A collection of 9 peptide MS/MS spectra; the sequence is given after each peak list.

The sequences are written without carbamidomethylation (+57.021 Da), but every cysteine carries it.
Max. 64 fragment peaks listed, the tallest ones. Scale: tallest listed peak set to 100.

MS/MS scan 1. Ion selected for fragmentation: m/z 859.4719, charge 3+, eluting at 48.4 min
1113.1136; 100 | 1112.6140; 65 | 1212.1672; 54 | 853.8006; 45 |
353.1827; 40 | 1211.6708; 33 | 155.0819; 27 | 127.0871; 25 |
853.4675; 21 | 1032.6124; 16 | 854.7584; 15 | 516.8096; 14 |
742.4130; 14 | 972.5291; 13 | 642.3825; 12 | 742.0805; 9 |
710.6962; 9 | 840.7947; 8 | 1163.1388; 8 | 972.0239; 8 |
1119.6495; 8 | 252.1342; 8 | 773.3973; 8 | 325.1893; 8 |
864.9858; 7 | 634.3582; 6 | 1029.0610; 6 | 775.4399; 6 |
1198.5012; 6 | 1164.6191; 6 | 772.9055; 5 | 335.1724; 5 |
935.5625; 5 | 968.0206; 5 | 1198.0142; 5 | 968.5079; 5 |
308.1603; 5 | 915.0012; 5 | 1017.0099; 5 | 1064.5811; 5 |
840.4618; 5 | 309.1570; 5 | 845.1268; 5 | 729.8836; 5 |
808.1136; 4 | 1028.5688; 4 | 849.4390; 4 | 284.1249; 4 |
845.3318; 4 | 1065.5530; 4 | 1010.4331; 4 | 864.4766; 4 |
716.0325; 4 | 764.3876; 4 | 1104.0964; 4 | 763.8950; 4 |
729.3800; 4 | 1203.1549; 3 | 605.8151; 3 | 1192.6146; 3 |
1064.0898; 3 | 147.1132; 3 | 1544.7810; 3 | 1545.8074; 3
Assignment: GPPTPAINTPVHFQSPPPVPGEVLK
Confidence: 0.99
Fragment matches: 147.1132 [y1]; 642.3825 [y6]; 935.5625 [y9]; 1032.6124 [y10]; 516.8096 [y10 2+]; 1119.6495 [y11]; 864.4766 [y16 2+]; 915.0012 [y17 2+]; 972.0239 [y18 2+]; 1028.5688 [y19 2+]; 1064.0898 [y20 2+]; 1112.6140 [y21 2+]; 1163.1388 [y22 2+]; 1211.6708 [y23 2+]; 808.1136 [y23 3+]; 840.4618 [y24 3+]; 155.0819 [b2]; 252.1342 [b3]; 353.1827 [b4]; 634.3582 [b7]; 849.4390 [b9]; 729.3800 [b14 2+]; 1544.7810 [b15]; 772.9055 [b15 2+]; 968.0206 [b19 2+]; 1104.0964 [y21-NH3 2+]; 1203.1549 [y23-NH3 2+]; 335.1724 [b4-H2O]; 1164.6191 [b12-H2O]; 763.8950 [b15-H2O 2+]; 764.3876 [b15-NH3 2+]; 127.0871 [a2]; 325.1893 [a4]; 853.4675 [parent-H2O 3+]; 853.8006 [parent-NH3 3+]; 284.1249 [int PGE]; 729.8836 [b14 2+ 13C]; 840.7947 [y24 3+ 13C]; 864.9858 [y16 2+ 13C]; 972.5291 [y18 2+ 13C]; 1113.1136 [y21 2+ 13C]; 1212.1672 [y23 2+ 13C]

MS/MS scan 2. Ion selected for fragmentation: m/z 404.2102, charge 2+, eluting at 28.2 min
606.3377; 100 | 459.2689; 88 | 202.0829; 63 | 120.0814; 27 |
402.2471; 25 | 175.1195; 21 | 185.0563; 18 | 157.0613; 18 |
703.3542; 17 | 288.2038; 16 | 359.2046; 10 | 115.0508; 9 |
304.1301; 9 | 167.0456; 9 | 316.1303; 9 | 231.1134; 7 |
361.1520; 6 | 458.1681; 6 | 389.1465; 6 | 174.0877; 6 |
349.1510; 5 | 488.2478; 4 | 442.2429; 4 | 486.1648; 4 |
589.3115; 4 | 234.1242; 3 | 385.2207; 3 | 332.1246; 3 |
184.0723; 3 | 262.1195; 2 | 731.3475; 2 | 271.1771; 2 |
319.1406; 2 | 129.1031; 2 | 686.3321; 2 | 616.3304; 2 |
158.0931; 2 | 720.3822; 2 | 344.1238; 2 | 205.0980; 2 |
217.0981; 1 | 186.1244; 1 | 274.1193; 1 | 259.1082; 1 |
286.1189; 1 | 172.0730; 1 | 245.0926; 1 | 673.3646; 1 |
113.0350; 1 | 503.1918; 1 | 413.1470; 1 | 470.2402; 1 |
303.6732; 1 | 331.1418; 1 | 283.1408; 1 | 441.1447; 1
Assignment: SNFGNLR
Confidence: 0.99
Fragment matches: 175.1195 [y1]; 288.2038 [y2]; 402.2471 [y3]; 459.2689 [y4]; 606.3377 [y5]; 303.6732 [y5 2+]; 720.3822 [y6]; 202.0829 [b2]; 349.1510 [b3]; 158.0931 [y1-NH3]; 271.1771 [y2-NH3]; 385.2207 [y3-NH3]; 442.2429 [y4-NH3]; 589.3115 [y5-NH3]; 703.3542 [y6-NH3]; 184.0723 [b2-H2O]; 185.0563 [b2-NH3]; 331.1418 [b3-H2O]; 332.1246 [b3-NH3]; 389.1465 [b4-NH3]; 503.1918 [b5-NH3]; 174.0877 [a2]; 172.0730 [int GN]; 205.0980 [int FG]; 234.1242 [int NF-CO]; 262.1195 [int NF]; 319.1406 [int NFG]; 120.0814 [immonium F]

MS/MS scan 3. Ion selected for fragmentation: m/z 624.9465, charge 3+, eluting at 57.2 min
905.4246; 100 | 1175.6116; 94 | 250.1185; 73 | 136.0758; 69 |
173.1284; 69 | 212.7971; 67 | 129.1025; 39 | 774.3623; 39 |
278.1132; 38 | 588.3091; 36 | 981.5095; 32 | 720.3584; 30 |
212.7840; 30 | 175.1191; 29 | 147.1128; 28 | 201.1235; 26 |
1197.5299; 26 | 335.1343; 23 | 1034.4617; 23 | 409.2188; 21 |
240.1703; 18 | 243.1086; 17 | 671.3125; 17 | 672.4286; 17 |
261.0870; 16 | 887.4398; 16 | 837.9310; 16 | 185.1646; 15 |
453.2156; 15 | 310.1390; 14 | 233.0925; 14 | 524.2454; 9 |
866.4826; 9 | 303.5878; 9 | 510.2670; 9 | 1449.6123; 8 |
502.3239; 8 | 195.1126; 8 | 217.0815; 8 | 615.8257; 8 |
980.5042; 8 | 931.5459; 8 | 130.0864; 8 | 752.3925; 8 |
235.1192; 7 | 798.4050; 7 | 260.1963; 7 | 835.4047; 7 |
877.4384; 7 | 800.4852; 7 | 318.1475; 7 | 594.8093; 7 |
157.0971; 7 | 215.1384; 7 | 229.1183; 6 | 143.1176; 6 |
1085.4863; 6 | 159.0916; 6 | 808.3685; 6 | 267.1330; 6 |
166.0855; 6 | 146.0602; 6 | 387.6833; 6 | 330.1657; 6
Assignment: NYGVGGQYEPHFDFSR
Confidence: 0.99
Fragment matches: 175.1191 [y1]; 409.2188 [y3]; 524.2454 [y4]; 671.3125 [y5]; 808.3685 [y6]; 905.4246 [y7]; 453.2156 [y7 2+]; 1034.4617 [y8]; 1197.5299 [y9]; 278.1132 [b2]; 335.1343 [b3]; 261.0870 [b2-NH3]; 250.1185 [a2]; 243.1086 [int GGQ]; 136.0758 [immonium Y]

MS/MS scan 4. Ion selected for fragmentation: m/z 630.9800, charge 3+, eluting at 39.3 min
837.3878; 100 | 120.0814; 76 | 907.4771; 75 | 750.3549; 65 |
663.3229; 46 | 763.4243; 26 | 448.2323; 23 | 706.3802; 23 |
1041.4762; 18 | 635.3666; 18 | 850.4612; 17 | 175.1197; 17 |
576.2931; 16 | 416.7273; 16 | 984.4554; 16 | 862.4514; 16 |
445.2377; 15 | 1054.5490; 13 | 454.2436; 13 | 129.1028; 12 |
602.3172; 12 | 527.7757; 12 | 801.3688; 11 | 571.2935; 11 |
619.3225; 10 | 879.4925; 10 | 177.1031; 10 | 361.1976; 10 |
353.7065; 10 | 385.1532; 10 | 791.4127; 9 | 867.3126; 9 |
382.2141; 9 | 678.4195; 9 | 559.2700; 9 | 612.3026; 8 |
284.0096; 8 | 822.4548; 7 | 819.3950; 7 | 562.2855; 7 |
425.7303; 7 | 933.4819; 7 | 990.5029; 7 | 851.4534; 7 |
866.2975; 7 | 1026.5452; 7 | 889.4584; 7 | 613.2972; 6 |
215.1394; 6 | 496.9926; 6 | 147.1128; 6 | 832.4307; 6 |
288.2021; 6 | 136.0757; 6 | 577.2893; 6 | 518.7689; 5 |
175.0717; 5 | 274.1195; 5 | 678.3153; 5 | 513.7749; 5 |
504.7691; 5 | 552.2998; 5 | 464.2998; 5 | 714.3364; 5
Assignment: RPPLGGGAGSGFSSSQSWR
Confidence: 0.99
Fragment matches: 175.1197 [y1]; 361.1976 [y2]; 448.2323 [y3]; 576.2931 [y4]; 663.3229 [y5]; 750.3549 [y6]; 837.3878 [y7]; 984.4554 [y8]; 1041.4762 [y9]; 819.3950 [y17 2+]; 464.2998 [b4]; 635.3666 [b7]; 353.7065 [b8 2+]; 763.4243 [b9]; 382.2141 [b9 2+]; 850.4612 [b10]; 425.7303 [b10 2+]; 907.4771 [b11]; 454.2436 [b11 2+]; 1054.5490 [b12]; 527.7757 [b12 2+]; 571.2935 [b13 2+]; 559.2700 [y4-NH3]; 416.7273 [b10-H2O 2+]; 889.4584 [b11-H2O]; 445.2377 [b11-H2O 2+]; 518.7689 [b12-H2O 2+]; 562.2855 [b13-H2O 2+]; 1026.5452 [a12]; 175.0717 [int SS]; 274.1195 [int SW]; 120.0814 [immonium F]

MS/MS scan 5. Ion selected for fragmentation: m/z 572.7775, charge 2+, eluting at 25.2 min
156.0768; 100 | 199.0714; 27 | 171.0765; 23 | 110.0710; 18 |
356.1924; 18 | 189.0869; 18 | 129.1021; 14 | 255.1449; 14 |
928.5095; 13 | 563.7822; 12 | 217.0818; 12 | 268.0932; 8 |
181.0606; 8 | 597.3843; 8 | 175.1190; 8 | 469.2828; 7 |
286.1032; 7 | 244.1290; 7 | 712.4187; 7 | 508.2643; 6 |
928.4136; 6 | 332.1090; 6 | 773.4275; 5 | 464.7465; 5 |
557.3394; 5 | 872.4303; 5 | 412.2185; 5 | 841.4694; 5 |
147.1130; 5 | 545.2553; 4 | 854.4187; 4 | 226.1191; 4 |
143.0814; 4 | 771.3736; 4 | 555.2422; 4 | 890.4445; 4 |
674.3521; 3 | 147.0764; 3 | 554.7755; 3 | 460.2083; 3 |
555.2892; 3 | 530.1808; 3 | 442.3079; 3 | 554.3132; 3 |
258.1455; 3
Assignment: [Acetyl]-SSSEDKITVH
Confidence: 0.99
Fragment matches: 156.0768 [y1]; 255.1449 [y2]; 356.1924 [y3]; 217.0818 [b2]; 412.2185 [y7-H2O 2+]; 199.0714 [b2-H2O]; 286.1032 [b3-H2O]; 189.0869 [a2]; 244.1290 [int DK]; 332.1090 [int SED]; 110.0710 [immonium H]

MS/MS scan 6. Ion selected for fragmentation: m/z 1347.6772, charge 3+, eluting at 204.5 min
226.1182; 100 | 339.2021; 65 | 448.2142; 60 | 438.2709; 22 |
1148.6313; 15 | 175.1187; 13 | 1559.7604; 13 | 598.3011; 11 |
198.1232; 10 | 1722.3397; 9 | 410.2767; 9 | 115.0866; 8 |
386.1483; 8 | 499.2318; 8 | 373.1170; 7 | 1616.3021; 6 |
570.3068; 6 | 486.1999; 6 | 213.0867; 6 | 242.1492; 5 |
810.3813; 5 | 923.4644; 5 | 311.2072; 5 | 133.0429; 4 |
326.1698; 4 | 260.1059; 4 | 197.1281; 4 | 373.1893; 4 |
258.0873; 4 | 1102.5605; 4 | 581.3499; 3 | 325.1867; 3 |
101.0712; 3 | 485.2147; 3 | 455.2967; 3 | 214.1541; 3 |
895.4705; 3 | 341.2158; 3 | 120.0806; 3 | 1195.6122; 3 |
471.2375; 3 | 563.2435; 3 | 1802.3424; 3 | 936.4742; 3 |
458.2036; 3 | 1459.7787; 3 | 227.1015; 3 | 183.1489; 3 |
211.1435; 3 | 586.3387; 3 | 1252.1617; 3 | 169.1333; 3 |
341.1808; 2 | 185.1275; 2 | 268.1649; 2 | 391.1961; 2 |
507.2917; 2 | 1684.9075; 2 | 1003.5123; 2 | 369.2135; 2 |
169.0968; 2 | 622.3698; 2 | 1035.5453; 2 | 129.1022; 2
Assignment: PQIVCPDLPCQTELSVAQCTQRPVDIVFLLDGSER
Confidence: 0.90
Fragment matches: 175.1187 [y1]; 391.1961 [y3]; 448.2142 [y4]; 563.2435 [y5]; 936.4742 [y8]; 1035.5453 [y9]; 1148.6313 [y10]; 1459.7787 [y13]; 1102.5605 [y19 2+]; 1195.6122 [y21 2+]; 1252.1617 [y22 2+]; 1559.7604 [y27 2+]; 1616.3021 [y28 2+]; 1722.3397 [y30 2+]; 226.1182 [b2]; 339.2021 [b3]; 438.2709 [b4]; 598.3011 [b5]; 810.3813 [b7]; 923.4644 [b8]; 198.1232 [a2]; 311.2072 [a3]; 410.2767 [a4]; 570.3068 [a5]; 895.4705 [a8]; 169.1333 [int PV-CO]; 183.1489 [int LP-CO]; 197.1281 [int PV]; 211.1435 [int LP]; 213.0867 [int PD]; 214.1541 [int QI-CO]; 242.1492 [int QI]; 260.1059 [int VC]; 326.1698 [int PDL]; 341.2158 [int QIV]; 373.1170 [int CPD]; 373.1893 [int IVC]; 386.1483 [int PCQ]; 486.1999 [int CPDL]; 499.2318 [int LPCQ]; 101.0712 [immonium Q]; 120.0806 [immonium F]; 133.0429 [immonium C(cam)]

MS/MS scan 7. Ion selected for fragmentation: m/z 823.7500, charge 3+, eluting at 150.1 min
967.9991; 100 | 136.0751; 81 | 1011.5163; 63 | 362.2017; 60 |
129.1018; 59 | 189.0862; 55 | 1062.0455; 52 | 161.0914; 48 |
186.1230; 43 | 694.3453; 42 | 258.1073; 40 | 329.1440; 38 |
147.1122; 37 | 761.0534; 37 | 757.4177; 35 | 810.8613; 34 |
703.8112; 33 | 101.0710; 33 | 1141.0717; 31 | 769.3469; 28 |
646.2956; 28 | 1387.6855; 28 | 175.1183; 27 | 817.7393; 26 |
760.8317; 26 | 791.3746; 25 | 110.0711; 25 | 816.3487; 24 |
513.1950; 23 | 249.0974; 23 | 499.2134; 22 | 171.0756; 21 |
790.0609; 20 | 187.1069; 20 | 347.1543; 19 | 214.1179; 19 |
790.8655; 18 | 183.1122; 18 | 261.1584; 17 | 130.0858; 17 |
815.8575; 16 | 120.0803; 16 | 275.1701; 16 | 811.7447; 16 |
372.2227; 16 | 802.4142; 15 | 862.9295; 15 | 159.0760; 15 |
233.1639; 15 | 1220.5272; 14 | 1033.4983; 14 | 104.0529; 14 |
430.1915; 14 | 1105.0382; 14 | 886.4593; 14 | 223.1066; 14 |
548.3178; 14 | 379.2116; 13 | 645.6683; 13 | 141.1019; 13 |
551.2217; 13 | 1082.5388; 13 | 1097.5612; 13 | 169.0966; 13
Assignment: TSSATSPISHLPGSLM[Oxidation]EPVEKER
Confidence: 0.99
Fragment matches: 175.1183 [y1]; 757.4177 [y6]; 379.2116 [y6 2+]; 886.4593 [y7]; 1033.4983 [y8]; 1387.6855 [y12]; 694.3453 [y12 2+]; 862.9295 [y15 2+]; 967.9991 [y17 2+]; 1011.5163 [y18 2+]; 1062.0455 [y19 2+]; 1097.5612 [y20 2+]; 1141.0717 [y21 2+]; 761.0534 [y21 3+]; 790.0609 [y22 3+]; 189.0862 [b2]; 347.1543 [b4]; 1082.5388 [b11]; 171.0756 [b2-H2O]; 258.1073 [b3-H2O]; 329.1440 [b4-H2O]; 430.1915 [b5-H2O]; 161.0914 [a2]; 802.4142 [parent-CH4SO 3+]; 817.7393 [parent-H2O 3+]; 159.0760 [int SA]; 548.3178 [int PISHL]; 104.0529 [immonium M]; 110.0711 [immonium H]

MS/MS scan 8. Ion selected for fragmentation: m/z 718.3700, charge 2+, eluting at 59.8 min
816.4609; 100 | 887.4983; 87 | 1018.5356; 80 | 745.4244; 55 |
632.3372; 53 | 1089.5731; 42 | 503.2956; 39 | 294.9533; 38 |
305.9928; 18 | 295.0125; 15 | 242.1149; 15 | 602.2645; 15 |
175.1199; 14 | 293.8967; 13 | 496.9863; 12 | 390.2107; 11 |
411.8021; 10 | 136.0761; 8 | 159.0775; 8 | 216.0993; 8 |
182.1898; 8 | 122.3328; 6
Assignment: GTSTAMAALELTNR
Confidence: 0.99
Fragment matches: 175.1199 [y1]; 390.2107 [y3]; 503.2956 [y4]; 632.3372 [y5]; 745.4244 [y6]; 816.4609 [y7]; 887.4983 [y8]; 1018.5356 [y9]; 1089.5731 [y10]; 159.0775 [b2]; 602.2645 [b7-H2O]; 216.0993 [int TN]

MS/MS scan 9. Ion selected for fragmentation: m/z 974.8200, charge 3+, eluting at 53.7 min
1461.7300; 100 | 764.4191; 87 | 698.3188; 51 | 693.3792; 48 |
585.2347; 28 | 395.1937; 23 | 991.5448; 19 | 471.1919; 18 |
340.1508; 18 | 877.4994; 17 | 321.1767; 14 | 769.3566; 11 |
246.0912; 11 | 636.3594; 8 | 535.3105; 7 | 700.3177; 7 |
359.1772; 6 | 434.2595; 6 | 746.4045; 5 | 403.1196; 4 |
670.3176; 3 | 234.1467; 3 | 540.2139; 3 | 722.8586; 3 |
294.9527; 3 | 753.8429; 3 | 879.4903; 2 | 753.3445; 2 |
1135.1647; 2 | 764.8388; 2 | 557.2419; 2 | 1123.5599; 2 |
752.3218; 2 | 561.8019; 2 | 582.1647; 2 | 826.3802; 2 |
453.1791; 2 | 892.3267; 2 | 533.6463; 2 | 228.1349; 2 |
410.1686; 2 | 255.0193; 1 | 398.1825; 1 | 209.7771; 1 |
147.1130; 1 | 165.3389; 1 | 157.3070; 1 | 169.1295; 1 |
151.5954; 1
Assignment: SAVDHGSDEVKFRQDLM[Oxidation]NIAGTTLSSK
Confidence: 0.90
Fragment matches: 147.1130 [y1]; 234.1467 [y2]; 321.1767 [y3]; 434.2595 [y4]; 535.3105 [y5]; 636.3594 [y6]; 693.3792 [y7]; 764.4191 [y8]; 877.4994 [y9]; 991.5448 [y10]; 746.4045 [y8-H2O]; 1461.7300 [parent 2+]

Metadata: Biological source: Homo sapiens. Fragment ions were generated by HCD.